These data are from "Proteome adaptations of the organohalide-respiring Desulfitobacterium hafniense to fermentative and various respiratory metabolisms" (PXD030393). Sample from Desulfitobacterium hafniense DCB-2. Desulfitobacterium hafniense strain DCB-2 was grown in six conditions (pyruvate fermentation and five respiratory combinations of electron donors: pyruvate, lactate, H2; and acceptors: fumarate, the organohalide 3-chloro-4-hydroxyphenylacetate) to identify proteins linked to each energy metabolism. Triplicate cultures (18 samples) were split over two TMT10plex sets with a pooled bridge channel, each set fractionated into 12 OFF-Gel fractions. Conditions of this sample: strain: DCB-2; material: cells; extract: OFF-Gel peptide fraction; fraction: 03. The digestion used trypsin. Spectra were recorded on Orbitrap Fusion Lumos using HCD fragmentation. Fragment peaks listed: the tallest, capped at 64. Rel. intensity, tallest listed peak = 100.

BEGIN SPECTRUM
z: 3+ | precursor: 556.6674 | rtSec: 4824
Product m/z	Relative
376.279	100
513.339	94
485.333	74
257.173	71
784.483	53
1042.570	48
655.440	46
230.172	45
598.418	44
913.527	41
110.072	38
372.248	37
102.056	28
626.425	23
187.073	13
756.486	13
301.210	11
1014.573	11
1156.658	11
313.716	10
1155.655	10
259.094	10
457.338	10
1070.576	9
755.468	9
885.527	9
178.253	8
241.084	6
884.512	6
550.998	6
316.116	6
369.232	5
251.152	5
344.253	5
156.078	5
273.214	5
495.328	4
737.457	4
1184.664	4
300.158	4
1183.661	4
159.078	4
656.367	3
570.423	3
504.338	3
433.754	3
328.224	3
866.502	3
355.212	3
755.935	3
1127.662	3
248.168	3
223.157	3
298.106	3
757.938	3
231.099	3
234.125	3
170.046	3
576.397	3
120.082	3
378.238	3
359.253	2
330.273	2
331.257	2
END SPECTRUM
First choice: [TMT6plex]-AAILGEEELHK[TMT6plex]
Assignment confidence: 99%
Elemental formula: C69[13C]8H128N16[15N]2O22
Calculated mass: 1666.9660 Da
Precursor mass error: +8.6 ppm
From protein: Histidine--tRNA ligase (hisS, B8FQR7)
Species: Desulfitobacterium hafniense
Neutral mass: 1666.980 Da
Order taken from the database: none
Peak assignments:
| m/z | ion |
|---|---|
| 376.28 | y1 |
| 513.34 | y2 |
| 485.33 | b3 |
| 257.17 | y2^2 |
| 784.48 | b6 |
| 1042.57 | b8 |
| 655.44 | b5 |
| 230.17 | whole tag |
| 598.42 | b4 |
| 913.53 | b7 |
| 110.07 | imm(H) |
| 372.25 | b2 |
| 102.06 | imm(E) |
| 626.43 | y3 |
| 187.07 | int. GE |
| 756.49 | a6 |
| 301.21 | b1 |
| 1014.57 | a8 |
| 1156.66 | b9 13C |
| 313.72 | y3^2 |
| 1155.66 | b9 |
| 259.09 | int. EE |
| 457.34 | a3 |
| 1070.58 | y7 |
| 755.47 | y4 |
| 885.53 | a7 |
| 241.08 | int. EE-18 |
| 884.51 | y5 |
| 551.00 | p-17^3 |
| 316.12 | int. GEE |
| 369.23 | y4-18^2 |
| 251.15 | int. LH |
| 344.25 | a2 |
| 273.21 | a1 |
| 495.33 | y2-18 |
| 737.46 | y4-18 |
| 1184.66 | y8 13C |
| 300.16 | int. LGE |
| 1183.66 | y8 |
| 159.08 | int. GE-28 |
| 570.42 | a4 |
| 433.75 | y5-18^2 |
| 866.50 | y5-18 |
| 1127.66 | a9 |
| 223.16 | int. LH-28 |
| 298.11 | int. GEE-18 |
| 231.10 | int. EE-28 |
| 378.24 | y4^2 |
| 359.25 | y1-17 |